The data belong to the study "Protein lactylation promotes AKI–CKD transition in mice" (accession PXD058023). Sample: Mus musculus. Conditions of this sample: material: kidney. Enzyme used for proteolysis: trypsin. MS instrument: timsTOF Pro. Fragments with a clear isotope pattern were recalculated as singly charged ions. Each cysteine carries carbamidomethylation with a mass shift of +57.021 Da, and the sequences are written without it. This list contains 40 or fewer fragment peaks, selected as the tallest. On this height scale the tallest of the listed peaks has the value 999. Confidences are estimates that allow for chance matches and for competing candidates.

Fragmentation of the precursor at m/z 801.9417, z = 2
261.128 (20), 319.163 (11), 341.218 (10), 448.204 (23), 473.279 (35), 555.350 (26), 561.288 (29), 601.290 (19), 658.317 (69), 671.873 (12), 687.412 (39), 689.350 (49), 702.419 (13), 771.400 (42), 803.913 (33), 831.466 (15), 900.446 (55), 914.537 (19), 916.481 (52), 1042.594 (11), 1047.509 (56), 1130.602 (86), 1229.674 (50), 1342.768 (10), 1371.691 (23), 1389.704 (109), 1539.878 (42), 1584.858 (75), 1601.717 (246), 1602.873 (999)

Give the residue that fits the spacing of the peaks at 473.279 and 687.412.
Gap 214.133: lysine (K) with hydroxyisobutyrylation, residue mass 214.132.

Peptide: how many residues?
Its length is 13 residues.

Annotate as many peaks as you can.
- 261.128: b2
- 319.163: y3
- 448.204: y4
- 473.279: b4
- 561.288: y5
- 671.873: y11 2+
- 687.412: b5
- 689.350: y6
- 914.537: b7
- 916.481: y8
- 1042.594: b8
- 1130.602: y9
- 1229.674: y10
- 1342.768: y11
- 1602.873: prec

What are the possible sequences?
M[+15.9949]LLVK[+86.0368]NIQLEDGK (fairly high, 90%)

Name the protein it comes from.
Cytosolic 10-formyltetrahydrofolate dehydrogenase (Aldh1l1, Q8R0Y6), residues 286 to 298.

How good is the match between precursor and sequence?
The m/z should be 801.9422 in theory, so the error is -0.6 ppm.